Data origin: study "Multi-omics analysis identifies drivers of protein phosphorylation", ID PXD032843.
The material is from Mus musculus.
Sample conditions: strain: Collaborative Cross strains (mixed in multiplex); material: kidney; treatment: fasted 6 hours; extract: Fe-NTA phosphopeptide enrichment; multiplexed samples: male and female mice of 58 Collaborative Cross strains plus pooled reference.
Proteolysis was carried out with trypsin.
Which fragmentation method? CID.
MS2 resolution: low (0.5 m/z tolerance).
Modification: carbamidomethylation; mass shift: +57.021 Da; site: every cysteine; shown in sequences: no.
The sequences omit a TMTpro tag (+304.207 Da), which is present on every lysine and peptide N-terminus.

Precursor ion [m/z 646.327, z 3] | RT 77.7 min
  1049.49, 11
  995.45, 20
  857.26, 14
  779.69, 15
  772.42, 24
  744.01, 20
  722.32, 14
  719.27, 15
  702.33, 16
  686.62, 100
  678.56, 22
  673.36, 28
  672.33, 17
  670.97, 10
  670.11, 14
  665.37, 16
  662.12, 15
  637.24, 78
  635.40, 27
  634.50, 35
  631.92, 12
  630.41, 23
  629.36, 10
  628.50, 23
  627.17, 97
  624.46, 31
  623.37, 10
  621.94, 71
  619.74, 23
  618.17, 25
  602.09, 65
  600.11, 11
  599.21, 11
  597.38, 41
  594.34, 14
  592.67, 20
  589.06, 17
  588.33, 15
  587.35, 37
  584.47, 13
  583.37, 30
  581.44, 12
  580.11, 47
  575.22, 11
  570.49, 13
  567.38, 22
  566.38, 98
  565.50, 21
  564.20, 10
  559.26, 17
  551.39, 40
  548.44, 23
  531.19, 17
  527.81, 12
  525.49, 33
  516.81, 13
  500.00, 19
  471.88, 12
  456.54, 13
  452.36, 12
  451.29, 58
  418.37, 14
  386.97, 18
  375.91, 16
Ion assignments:
| m/z | ion |
|---|---|
| 451.29 | y1 |
| 452.36 | y1 M+1 |
| 471.88 | y6^2+ |
| 559.26 | b8-98^2+ |
| 566.38 | y2 |
| 567.38 | y2 M+1 |
| 580.11 | b7^2+ |
| 637.24 | b9^2+ or b10-98^2+ |
| 665.37 | y3 |
| 686.62 | b10^2+ |
| 702.33 | b3-18 |
| 722.32 | y4 |
| 744.01 | b11^2+ |
| 995.45 | b6 |
Shortlist:
1. SFT[Phospho]FGAYGGVDK [0.65]
2. S[Phospho]FTFGAYGGVDK [0.25]
The fragments leave the site open.
From protein: Isoform 2 of Rap1 GTPase-activating protein 1 (Rap1gap, A2ALS5-2); Position in protein: 7-18; Organism: Mus musculus; Precursor neutral mass: 1935.959 Da